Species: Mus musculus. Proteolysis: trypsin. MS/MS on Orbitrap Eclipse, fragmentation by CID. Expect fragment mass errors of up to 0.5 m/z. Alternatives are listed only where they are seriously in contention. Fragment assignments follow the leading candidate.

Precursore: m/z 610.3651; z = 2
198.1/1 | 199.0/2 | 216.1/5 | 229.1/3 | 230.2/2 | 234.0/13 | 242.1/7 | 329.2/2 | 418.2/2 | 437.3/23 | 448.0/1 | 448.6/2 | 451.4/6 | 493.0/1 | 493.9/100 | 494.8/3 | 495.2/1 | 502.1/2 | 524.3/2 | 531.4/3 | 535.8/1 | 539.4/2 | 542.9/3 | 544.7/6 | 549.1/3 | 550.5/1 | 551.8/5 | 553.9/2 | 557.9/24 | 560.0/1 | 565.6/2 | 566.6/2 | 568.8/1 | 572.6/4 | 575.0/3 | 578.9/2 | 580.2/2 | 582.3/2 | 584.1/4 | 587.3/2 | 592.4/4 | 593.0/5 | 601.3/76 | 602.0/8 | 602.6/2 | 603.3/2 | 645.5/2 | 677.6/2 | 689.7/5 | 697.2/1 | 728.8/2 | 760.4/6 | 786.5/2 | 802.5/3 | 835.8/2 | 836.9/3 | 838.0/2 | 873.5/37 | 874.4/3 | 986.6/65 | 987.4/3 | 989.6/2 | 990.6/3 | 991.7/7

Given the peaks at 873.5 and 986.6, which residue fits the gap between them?
The spacing comes out at 113.1. That corresponds to leucine or isoleucine (L/I), residue mass 113.1.

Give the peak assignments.
234.0 [y2] | 802.5 [y7] | 531.4 [b2] | 760.4 [b4] | 873.5 [b5] | 986.6 [b6] | 216.1 [y2-H2O] | 329.2 [y3-H2O] | 601.3 [precursor-H2O^2] | 874.4 [b5 M+1] | 987.4 [b6 M+1]

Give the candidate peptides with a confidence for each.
{"[TMTpro]-IINDLLQS": 0.99}

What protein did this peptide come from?
Far upstream element-binding protein 2 (Khsrp, Q3U0V1), residues 386 to 393.